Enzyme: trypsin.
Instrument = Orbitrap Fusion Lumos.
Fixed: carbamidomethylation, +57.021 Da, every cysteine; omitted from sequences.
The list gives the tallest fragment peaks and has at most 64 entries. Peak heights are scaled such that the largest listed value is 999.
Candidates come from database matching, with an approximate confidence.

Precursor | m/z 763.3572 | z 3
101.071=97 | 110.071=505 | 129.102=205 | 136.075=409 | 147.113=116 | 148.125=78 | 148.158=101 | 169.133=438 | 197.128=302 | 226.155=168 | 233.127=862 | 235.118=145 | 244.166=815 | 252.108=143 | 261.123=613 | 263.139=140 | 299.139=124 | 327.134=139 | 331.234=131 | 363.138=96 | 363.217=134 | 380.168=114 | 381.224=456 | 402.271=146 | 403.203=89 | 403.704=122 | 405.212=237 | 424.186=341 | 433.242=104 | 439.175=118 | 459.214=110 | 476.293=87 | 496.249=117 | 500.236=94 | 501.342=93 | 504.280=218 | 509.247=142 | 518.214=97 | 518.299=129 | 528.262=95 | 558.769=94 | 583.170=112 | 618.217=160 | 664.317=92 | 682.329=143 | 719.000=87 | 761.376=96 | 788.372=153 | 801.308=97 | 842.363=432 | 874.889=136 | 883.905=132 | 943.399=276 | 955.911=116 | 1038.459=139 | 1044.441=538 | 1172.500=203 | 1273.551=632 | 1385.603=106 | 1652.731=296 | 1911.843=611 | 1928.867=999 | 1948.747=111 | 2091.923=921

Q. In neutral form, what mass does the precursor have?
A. It is 2287.050 Da, since (m/z − 1.00728) × 3 gives that value.

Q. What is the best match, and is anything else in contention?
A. VPYYINHQTQTTCWDHPK - confident

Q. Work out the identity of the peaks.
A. immonium Q = 101.07; immonium H = 110.07; y1-18 = 129.10; immonium Y = 136.08; y1 = 147.11; a2 = 169.13; b2 = 197.13; y2-18 = 226.16; internal-PY-28 = 233.13; internal-HP = 235.12; y2 = 244.17; internal-NH = 252.11; internal-PY = 261.12; internal-YY-28 = 299.14; internal-YY = 327.13; internal-NHQ = 380.17; y3 = 381.22; internal-PYY = 424.19; y4 = 496.25; b9^2 = 558.77; y5-18 = 664.32; y5 = 682.33; internal-PYYINH = 788.37; y6 = 842.36; y14-17^2 = 874.89; y7 = 943.40; y8 = 1044.44; y9 = 1172.50; y10 = 1273.55; y13 = 1652.73; y15-17 = 1911.84; y15 = 1928.87; y16 = 2091.92

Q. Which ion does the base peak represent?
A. m/z 1928.867, ion y15, the last 15 residues (YINHQTQTTCWDHPK), charge 1+.